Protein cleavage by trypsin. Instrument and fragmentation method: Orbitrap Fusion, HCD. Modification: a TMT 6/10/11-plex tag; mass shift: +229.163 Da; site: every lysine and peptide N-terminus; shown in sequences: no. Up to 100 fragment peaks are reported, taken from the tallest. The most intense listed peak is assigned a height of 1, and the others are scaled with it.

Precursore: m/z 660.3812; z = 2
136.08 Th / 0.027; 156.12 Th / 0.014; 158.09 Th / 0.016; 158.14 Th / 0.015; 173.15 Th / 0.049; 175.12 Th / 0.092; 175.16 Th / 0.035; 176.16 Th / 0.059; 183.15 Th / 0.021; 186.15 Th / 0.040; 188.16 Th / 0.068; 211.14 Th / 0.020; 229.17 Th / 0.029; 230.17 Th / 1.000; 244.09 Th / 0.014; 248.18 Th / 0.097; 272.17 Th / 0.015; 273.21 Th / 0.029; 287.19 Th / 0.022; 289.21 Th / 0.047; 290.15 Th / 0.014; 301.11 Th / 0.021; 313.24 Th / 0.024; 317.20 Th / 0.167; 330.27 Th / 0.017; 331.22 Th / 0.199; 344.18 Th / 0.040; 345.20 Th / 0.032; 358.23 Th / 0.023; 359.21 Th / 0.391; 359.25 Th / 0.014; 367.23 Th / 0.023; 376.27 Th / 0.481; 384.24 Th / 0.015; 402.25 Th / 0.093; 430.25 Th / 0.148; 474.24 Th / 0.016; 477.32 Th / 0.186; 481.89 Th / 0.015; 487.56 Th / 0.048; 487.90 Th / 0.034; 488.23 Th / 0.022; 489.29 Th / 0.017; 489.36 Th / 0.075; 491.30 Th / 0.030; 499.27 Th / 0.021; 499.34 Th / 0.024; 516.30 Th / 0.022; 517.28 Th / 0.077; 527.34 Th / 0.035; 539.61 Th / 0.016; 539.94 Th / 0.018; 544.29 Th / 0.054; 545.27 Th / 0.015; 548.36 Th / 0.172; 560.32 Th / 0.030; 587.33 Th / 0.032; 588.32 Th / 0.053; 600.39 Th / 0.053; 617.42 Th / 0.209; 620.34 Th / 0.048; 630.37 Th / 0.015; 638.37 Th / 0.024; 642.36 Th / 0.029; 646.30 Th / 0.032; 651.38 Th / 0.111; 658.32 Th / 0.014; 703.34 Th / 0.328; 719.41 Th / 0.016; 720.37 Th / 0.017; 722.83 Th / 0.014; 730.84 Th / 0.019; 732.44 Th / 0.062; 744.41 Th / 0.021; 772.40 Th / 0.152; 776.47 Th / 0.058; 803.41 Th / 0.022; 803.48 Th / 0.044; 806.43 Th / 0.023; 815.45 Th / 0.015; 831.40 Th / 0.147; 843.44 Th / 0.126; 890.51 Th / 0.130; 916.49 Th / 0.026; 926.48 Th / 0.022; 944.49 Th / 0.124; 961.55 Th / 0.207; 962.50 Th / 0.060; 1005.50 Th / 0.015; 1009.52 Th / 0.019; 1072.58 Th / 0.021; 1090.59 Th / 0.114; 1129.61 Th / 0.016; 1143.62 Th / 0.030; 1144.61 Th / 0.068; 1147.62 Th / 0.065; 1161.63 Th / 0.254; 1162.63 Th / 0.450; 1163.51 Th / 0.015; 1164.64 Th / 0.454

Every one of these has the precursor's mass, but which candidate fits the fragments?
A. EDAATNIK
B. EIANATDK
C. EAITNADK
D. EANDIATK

D - EANDIATK. The counts of b and y ions that match are 8 for A, 5 for B, 7 for C and 12 for D.

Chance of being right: 95%
Annotated peaks:
* 230.17 = cleaved tag
* 301.11 = internal AND
* 331.22 = a1
* 359.21 = b1
* 359.25 = y1-NH3
* 376.27 = y1
* 402.25 = a2
* 430.25 = b2
* 477.32 = y2
* 516.30 = a3
* 544.29 = b3
* 548.36 = y3
* 651.38 = parent-H2O++
* 744.41 = a5
* 772.40 = b5
* 776.47 = y5
* 815.45 = a6
* 843.44 = b6
* 890.51 = y6
* 916.49 = a7
* 926.48 = b7-H2O
* 944.49 = b7
* 961.55 = y7